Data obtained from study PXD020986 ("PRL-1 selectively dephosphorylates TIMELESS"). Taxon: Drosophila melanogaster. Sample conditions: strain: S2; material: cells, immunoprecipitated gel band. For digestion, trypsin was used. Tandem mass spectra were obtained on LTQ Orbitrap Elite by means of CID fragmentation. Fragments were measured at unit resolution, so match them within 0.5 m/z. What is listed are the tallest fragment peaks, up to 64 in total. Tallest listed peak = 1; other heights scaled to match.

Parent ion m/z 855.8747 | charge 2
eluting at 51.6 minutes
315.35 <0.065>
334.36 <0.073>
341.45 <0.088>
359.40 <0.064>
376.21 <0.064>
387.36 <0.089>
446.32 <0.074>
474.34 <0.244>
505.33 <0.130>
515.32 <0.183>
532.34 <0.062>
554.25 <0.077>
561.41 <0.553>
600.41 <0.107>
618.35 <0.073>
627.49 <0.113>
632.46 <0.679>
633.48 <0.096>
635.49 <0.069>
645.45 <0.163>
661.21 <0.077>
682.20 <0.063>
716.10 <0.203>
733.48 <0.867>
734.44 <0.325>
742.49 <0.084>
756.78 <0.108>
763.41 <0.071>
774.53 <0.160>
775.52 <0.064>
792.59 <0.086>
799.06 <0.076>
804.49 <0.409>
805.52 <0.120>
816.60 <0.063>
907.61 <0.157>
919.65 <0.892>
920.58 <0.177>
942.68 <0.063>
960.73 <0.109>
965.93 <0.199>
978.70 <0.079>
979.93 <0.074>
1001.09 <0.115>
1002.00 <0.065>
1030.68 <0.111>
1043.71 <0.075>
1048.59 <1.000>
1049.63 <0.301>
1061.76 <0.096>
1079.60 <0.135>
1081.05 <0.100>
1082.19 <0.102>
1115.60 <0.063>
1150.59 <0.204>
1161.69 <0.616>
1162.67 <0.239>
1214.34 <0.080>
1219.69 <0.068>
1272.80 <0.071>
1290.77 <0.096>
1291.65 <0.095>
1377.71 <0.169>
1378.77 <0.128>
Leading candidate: FDASELEDATASS(fo)PSR - weak, 40% / FDASELEDATASSPS(fo)R - very weak, 35% / FDASELEDATAS(fo)SPSR - very weak, 15%
Taxon: Drosophila melanogaster | Neutral mass: 1709.735 Da
Annotated peaks (first sequence): y10+ 1048.59, y9+ 919.65, y7+ 733.48, y6+ 632.46, y11+ 1161.69, y5+ 561.41, y8+ 804.49, y7+ isotope 734.44, y10+ isotope 1049.63, y4+ 474.34, y11+ isotope 1162.67, b11+ 1150.59, y14-H2O++ 716.10, y9+ isotope 920.58, y13+ 1377.71, b6-H2O+ 645.45, b7-H2O+ 774.53, b8+ 907.61, b10+ 1079.60, y13+ isotope 1378.77, y8+ isotope 805.52, y12+ 1290.77, y6+ isotope 633.48, y12+ isotope 1291.65, b7+ 792.59, b9+ 978.70, b3+ 334.36, y12-H2O+ 1272.80, a6+ 635.49, b12-H2O+ 1219.69, b7-H2O+ isotope 775.52, y3+ 359.40, b5-H2O+ 532.34